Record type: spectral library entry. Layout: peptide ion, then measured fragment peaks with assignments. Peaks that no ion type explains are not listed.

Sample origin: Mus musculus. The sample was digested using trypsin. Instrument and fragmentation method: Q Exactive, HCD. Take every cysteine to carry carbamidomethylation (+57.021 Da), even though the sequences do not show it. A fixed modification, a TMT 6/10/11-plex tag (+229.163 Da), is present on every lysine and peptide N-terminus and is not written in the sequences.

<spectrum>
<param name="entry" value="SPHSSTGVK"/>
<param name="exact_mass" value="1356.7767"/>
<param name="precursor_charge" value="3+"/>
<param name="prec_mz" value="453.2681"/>
<mz_array>110.072 230.171 276.161 310.672 317.203 319.677 376.276 414.256 475.345 523.320 532.367 551.315 633.414 720.447 807.479</mz_array>
<intensity_array>0.746 0.636 0.358 0.140 0.396 0.168 1.000 0.107 0.107 0.083 0.309 0.105 0.165 0.096 0.088</intensity_array>
<ann>"imm(H)" "cleaved tag" "b3(2+)" "b4-H2O(2+)" "b1" "b4(2+)" "y1" "b2" "y2" "a3" "y3" "b3" "y4" "y5" "y6"</ann>
</spectrum>
Chance of being right: 0.99

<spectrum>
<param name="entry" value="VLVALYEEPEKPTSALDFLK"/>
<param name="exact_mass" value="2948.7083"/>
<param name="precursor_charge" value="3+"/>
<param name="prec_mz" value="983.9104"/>
<mz_array>120.081 136.076 230.170 284.197 301.244 329.238 376.276 414.328 442.323 489.360 513.396 541.391 584.360 612.428 636.429 725.512 751.455 789.487 865.510 888.575 902.532 958.549 1017.616 1146.659 1169.645 1220.711</mz_array>
<intensity_array>0.075 0.104 1.000 0.023 0.200 0.299 0.259 0.024 0.422 0.091 0.061 0.239 0.053 0.321 0.180 0.195 0.059 0.031 0.029 0.064 0.094 0.030 0.059 0.082 0.049 0.148</intensity_array>
<ann>"imm(F)" "imm(Y)" "cleaved tag" "internal LVA" "a1" "b1" "y1" "a2" "b2" "y2" "a3" "b3" "internal PEK" "b4" "y3" "b5" "y4" "y10(2+)" "b11(2+)" "b6" "y12(2+)" "y13-NH3(2+)" "b7" "b8" "y16(2+)" "y9"</ann>
</spectrum>
Chance of being right: 0.99

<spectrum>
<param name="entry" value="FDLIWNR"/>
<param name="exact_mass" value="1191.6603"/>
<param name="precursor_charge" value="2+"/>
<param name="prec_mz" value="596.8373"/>
<mz_array>112.087 120.081 158.092 159.092 175.119 230.170 272.135 289.162 349.243 377.238 458.214 475.241 492.265 577.353 588.324 605.349 690.439 701.409 718.433 816.437</mz_array>
<intensity_array>0.119 0.167 0.137 0.881 0.619 0.776 0.237 0.067 0.081 0.137 0.166 0.124 1.000 0.092 0.127 0.800 0.108 0.676 0.592 0.128</intensity_array>
<ann>"imm(R-NH3)" "imm(F)" "y1-NH3" "imm(W)" "y1" "cleaved tag" "y2-NH3" "y2" "a1" "b1" "y3-NH3" "y3" "b2" "a3" "y4" "b3" "a4" "y5" "b4" "y6"</ann>
</spectrum>
Chance of being right: 0.99

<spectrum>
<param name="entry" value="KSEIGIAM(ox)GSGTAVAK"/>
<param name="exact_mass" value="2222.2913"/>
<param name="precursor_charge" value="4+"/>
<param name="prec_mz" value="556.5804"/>
<mz_array>230.170 376.276 402.255 447.313 458.796 487.307 543.850 546.381 579.368 617.418 652.886 681.397 724.912 794.943 795.444 973.605 1086.690</mz_array>
<intensity_array>0.510 0.500 0.106 1.000 0.066 0.510 0.574 0.438 0.817 0.161 0.212 0.123 0.064 0.051 0.060 0.070 0.057</intensity_array>
<ann>"cleaved tag" "y1" "b3(2+)" "y2" "b4(2+)" "b5(2+)" "b6(2+)" "y3" "b7(2+)" "y4" "b8(2+)" "b9(2+)" "b10(2+)" "b12-H2O(2+)" "b12-H2O(2+) isotope" "b5" "b6"</ann>
</spectrum>
Chance of being right: 0.99

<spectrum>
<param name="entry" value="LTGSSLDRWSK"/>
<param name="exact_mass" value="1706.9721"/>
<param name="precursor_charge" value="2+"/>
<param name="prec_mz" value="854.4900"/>
<mz_array>230.170 315.260 343.254 376.276 416.308 444.302 473.329 501.323 560.361 588.356 788.471 845.490 1120.623 1207.654 1365.723</mz_array>
<intensity_array>1.000 0.228 0.368 0.239 0.041 0.137 0.854 0.110 0.287 0.296 0.203 0.319 0.041 0.041 0.081</intensity_array>
<ann>"cleaved tag" "a1" "b1" "y1" "a2" "b2" "a3" "b3" "a4" "b4" "b6" "prec-H2O(2+)" "y7" "y8" "y10"</ann>
</spectrum>
Chance of being right: 0.95